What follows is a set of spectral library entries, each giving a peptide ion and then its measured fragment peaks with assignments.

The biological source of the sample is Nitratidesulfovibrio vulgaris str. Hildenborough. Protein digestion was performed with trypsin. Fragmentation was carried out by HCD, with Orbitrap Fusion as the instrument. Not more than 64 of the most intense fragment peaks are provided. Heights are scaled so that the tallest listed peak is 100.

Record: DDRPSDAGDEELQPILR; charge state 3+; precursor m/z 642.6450
(101.072 m/z, 4) = immonium Q
(102.055 m/z, 4) = immonium E
(104.768 m/z, 3)
(110.343 m/z, 3)
(110.356 m/z, 3)
(116.403 m/z, 4)
(116.423 m/z, 4)
(122.934 m/z, 3)
(122.946 m/z, 3)
(122.978 m/z, 3)
(122.983 m/z, 3)
(130.007 m/z, 3)
(130.114 m/z, 3)
(137.856 m/z, 3)
(137.877 m/z, 5)
(146.242 m/z, 3)
(146.363 m/z, 3)
(155.524 m/z, 3)
(165.719 m/z, 3)
(165.820 m/z, 3)
(165.855 m/z, 4)
(173.479 m/z, 100)
(175.120 m/z, 4) = y1
(176.957 m/z, 3)
(177.101 m/z, 3)
(178.054 m/z, 4)
(183.150 m/z, 3)
(189.353 m/z, 3)
(203.067 m/z, 3) = a2
(203.128 m/z, 3)
(203.287 m/z, 3)
(211.145 m/z, 5)
(235.575 m/z, 4)
(235.678 m/z, 3)
(242.150 m/z, 3)
(247.113 m/z, 3)
(254.896 m/z, 4)
(276.582 m/z, 4)
(301.156 m/z, 4)
(301.278 m/z, 4)
(301.302 m/z, 4)
(342.186 m/z, 5)
(357.178 m/z, 5)
(361.387 m/z, 3)
(395.268 m/z, 5)
(458.252 m/z, 9)
(492.260 m/z, 3)
(498.342 m/z, 43) = y4
(520.704 m/z, 3) = b10-H2O++
(527.312 m/z, 14)
(626.401 m/z, 16) = y5
(634.351 m/z, 3)
(686.278 m/z, 11) = b6
(727.414 m/z, 15)
(739.488 m/z, 9) = y6
(814.338 m/z, 5) = b8
(814.443 m/z, 10)
(927.533 m/z, 4)
(929.363 m/z, 14) = b9
(943.131 m/z, 3)
(961.004 m/z, 3)
(1058.404 m/z, 12) = b10
(1187.448 m/z, 17) = b11
(1561.922 m/z, 4)
Estimated confidence: 0.99